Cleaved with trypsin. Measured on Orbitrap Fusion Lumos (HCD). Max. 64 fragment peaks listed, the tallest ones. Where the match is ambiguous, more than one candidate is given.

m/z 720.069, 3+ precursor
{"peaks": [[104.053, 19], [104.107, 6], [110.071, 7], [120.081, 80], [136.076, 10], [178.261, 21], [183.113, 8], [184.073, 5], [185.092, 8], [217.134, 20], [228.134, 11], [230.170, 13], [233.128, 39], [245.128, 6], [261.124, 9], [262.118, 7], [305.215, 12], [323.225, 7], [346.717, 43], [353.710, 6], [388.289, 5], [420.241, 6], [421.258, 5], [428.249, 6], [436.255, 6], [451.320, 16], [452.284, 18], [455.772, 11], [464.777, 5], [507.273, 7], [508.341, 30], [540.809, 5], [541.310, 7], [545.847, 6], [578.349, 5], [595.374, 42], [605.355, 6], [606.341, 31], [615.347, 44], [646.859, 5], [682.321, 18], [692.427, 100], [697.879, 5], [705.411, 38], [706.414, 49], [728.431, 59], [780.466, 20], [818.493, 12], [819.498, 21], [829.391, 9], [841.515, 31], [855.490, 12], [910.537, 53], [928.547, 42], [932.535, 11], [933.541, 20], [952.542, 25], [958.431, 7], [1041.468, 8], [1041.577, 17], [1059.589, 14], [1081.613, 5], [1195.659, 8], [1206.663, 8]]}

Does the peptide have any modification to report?
Yes, this peptide has a TMTpro tag on the N-terminus and a TMTpro tag on K13.

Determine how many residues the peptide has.
13 residues in total.

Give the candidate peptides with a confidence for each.
1. [TMTpro]-FYLLSMFPYPSGK[TMTpro] (prob. 99%)

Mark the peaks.
451.320 -> y1, 508.341 -> y2, 595.374 -> y3, 692.427 -> y4, 346.717 -> y4 2+, 855.490 -> y5, 428.249 -> y5 2+, 952.542 -> y6, 452.284 -> b1, 615.347 -> b2, 728.431 -> b3, 841.515 -> b4, 928.547 -> b5, 1059.589 -> b6, 1206.663 -> b7, 578.349 -> y3-NH3, 541.310 -> y7-H2O 2+, 910.537 -> b5-H2O, 1041.577 -> b6-H2O, 185.092 -> int PS, 217.134 -> int FP-CO, 233.128 -> int PY-CO, 245.128 -> int FP, 261.124 -> int PY, 104.053 -> imm. M, 120.081 -> imm. F, 136.076 -> imm. Y, 305.215 -> cleaved tag

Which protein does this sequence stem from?
Probable leucine--tRNA ligase, mitochondrial (Lars2, Q8VDC0), residues 83 to 95.

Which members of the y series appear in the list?
y1, y2, y3, y4, y5 and y6.

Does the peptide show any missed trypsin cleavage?
There are none.

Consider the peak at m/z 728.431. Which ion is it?
m/z 728.431 corresponds to b3, i.e. the first 3 residues (FYL), charge 1+.